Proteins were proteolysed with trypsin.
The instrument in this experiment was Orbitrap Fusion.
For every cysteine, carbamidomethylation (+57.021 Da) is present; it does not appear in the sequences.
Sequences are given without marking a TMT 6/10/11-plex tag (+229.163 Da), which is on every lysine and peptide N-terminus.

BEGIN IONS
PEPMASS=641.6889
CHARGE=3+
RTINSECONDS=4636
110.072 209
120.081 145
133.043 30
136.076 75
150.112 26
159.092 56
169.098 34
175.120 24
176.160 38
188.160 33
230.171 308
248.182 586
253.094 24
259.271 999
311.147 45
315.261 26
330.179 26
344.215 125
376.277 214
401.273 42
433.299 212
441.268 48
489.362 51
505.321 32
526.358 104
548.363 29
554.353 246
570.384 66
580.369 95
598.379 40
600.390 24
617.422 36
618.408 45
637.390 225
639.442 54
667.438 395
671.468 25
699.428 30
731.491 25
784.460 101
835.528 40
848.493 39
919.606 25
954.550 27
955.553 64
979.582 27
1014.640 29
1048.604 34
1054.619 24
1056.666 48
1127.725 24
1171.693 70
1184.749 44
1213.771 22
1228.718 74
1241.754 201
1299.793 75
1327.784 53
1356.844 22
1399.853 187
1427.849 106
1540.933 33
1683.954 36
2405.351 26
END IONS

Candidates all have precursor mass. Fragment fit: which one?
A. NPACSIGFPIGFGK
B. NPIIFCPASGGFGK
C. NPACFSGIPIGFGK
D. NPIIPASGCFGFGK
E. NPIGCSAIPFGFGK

It is D, NPIIPASGCFGFGK. Tally of matched b and y ions: 6 for A, 8 for B, 6 for C, 11 for D and 8 for E.

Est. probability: 99%
Fragment assignments:
mz,ion
667.438,b4
230.171,tag ion
554.353,b3
637.390,y4
376.277,y1
433.299,y2
120.081,imm. F
344.215,b1
526.358,a3
784.460,y5
580.369,y3
639.442,a4
441.268,b2
835.528,b6
133.043,imm. C(cam)
979.582,b8